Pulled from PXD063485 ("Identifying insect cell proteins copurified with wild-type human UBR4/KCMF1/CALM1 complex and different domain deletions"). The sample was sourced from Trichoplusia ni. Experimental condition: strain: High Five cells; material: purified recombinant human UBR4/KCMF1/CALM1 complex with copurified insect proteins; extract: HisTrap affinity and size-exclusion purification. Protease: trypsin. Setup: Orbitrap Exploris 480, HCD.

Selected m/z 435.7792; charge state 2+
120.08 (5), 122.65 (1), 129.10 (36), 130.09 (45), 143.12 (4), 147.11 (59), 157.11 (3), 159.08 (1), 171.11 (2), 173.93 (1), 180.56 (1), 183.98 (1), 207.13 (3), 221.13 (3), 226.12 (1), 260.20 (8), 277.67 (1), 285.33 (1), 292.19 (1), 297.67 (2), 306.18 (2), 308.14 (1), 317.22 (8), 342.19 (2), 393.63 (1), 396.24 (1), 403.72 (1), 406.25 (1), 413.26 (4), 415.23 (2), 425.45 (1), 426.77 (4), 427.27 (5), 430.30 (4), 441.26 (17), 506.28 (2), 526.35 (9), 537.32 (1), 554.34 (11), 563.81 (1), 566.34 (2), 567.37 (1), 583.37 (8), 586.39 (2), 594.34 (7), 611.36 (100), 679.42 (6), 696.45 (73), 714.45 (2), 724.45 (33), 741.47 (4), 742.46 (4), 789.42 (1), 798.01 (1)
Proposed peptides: {"RQGVLGIK": 0.99}
Elemental formula: C38H71N13O10; Backbone bonds with an ion: 7 of 7; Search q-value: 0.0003; Precursor neutral mass: 869.544 Da
Ions assigned: 129.10 (y1-H2O); 130.09 (y1-NH3); 143.12 (internal-LG-CO); 147.11 (y1); 171.11 (internal-LG); 221.13 (b4++); 260.20 (y2); 277.67 (b5++); 297.67 (b6-NH3++); 306.18 (b6++); 317.22 (y3); 342.19 (b3); 413.26 (a4); 426.77 (parent-H2O++); 427.27 (parent-NH3++); 430.30 (y4); 441.26 (b4); 526.35 (a5); 537.32 (b5-NH3); 554.34 (b5); 583.37 (a6); 586.39 (y6); 594.34 (b6-NH3); 611.36 (b6); 696.45 (a7); 714.45 (y7); 724.45 (b7)